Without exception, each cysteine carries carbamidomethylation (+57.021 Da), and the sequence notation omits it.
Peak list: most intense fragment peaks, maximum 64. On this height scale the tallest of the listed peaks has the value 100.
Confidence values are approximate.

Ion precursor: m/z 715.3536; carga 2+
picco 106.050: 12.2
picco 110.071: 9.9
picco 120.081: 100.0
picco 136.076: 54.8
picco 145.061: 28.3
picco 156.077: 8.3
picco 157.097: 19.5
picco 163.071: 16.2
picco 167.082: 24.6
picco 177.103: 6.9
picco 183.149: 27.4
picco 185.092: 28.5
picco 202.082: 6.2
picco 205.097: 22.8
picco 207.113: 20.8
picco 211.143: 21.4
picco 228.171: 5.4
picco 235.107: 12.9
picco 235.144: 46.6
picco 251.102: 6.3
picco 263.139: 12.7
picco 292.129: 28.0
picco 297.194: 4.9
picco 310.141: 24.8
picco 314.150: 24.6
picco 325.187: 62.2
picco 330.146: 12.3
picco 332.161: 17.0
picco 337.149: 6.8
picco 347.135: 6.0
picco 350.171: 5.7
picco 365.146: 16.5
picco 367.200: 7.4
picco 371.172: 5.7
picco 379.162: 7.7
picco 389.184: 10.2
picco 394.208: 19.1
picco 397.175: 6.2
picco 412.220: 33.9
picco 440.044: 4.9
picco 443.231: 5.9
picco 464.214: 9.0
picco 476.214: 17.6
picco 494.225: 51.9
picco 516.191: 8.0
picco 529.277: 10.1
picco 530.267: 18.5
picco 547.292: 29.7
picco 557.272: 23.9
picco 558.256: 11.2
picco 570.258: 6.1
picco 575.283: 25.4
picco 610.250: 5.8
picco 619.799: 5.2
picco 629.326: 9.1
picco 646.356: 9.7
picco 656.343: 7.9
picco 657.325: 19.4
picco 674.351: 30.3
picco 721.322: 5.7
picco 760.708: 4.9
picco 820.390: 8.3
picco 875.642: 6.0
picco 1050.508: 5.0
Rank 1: YVPLNSYVPSFGS - 99%
Modifications: none | Molecular formula: C68H96N14O20 | Theoretical neutral mass: 1428.6925 Da | Precursor mass error: +0.1 ppm | Explained intensity: 79%
Interpreted peaks: 106.050 [y1]; 163.071 [y2]; 310.141 [y3]; 397.175 [y4]; 494.225 [y5]; 263.139 [b2]; 674.351 [b6]; 145.061 [y2-H2O]; 292.129 [y3-H2O]; 379.162 [y4-H2O]; 476.214 [y5-H2O]; 575.283 [y6-H2O]; 656.343 [b6-H2O]; 657.325 [b6-NH3]; 820.390 [b7-NH3]; 235.144 [a2]; 646.356 [a6]; 157.097 [internal-PS-CO]; 167.082 [internal-PS-H2O]; 177.103 [internal-FG-CO]; 183.149 [internal-PL-CO]; 185.092 [internal-PS]; 202.082 [internal-NS]; 205.097 [internal-FG]; 207.113 [internal-SF-CO]; 211.143 [internal-PL]; 235.107 [internal-SF]; 251.102 [internal-SY]; 314.150 [internal-PSF-H2O]; 325.187 [internal-PLN]; 332.161 [internal-PSF]; 347.135 [internal-NSY-H2O]; 350.171 [internal-SYV]; 365.146 [internal-NSY]; 389.184 [internal-PSFG]; 412.220 [internal-PLNS]; 464.214 [internal-NSYV]; 120.081 [F immonium]; 136.076 [Y immonium]

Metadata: Experimental condition: run type: standard. Peptides were fragmented with HCD. Origin: chemical peptide synthesis.